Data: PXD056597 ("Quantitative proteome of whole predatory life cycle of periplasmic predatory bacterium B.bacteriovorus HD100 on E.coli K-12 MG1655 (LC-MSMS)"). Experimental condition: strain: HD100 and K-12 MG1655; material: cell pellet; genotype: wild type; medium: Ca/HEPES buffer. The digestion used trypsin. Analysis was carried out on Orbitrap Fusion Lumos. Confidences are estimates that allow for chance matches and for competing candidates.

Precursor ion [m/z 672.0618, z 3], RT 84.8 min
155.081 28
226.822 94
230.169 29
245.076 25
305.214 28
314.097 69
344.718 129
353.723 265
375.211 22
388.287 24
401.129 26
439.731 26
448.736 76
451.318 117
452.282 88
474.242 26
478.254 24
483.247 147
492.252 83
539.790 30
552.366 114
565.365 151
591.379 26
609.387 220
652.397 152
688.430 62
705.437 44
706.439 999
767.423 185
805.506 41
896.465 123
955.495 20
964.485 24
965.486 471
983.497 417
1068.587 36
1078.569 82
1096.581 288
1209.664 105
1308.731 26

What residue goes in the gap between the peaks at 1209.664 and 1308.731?
The residue matching the gap of 99.067 is valine (V), residue mass 99.068.

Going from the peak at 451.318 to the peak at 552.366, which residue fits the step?
The observed gap, 101.048, agrees with the residue mass of threonine (T), 101.048.

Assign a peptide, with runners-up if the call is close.
[+304.2071]-FLSDESLLVPGTK[+304.2071], 99%

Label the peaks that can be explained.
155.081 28 int. PG
226.822 94 none
230.169 29 none
245.076 25 int. DE
305.214 28 whole tag
314.097 69 none
344.718 129 y4-H2O 2+
353.723 265 y4 2+
375.211 22 none
388.287 24 none
401.129 26 none
439.731 26 none
448.736 76 none
451.318 117 y1
452.282 88 b1
474.242 26 none
478.254 24 none
483.247 147 none
492.252 83 none
539.790 30 none
552.366 114 y2
565.365 151 b2
591.379 26 y3-H2O
609.387 220 y3
652.397 152 b3
688.430 62 y4-H2O
705.437 44 none
706.439 999 y4
767.423 185 b4
805.506 41 y5
896.465 123 b5
955.495 20 none
964.485 24 none
965.486 471 b6-H2O
983.497 417 b6
1068.587 36 a7
1078.569 82 b7-H2O
1096.581 288 b7
1209.664 105 b8
1308.731 26 b9

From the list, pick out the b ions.
b1, b2, b3, b4, b5, b6, b7, b8 and b9.

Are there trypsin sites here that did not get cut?
There are none.

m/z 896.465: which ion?
m/z 896.465 is labelled b5, which refers to the first 5 residues (FLSDE), charge 1+.

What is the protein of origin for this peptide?
trypsin (Bd0035, Q6MRP0), residues 161 to 173.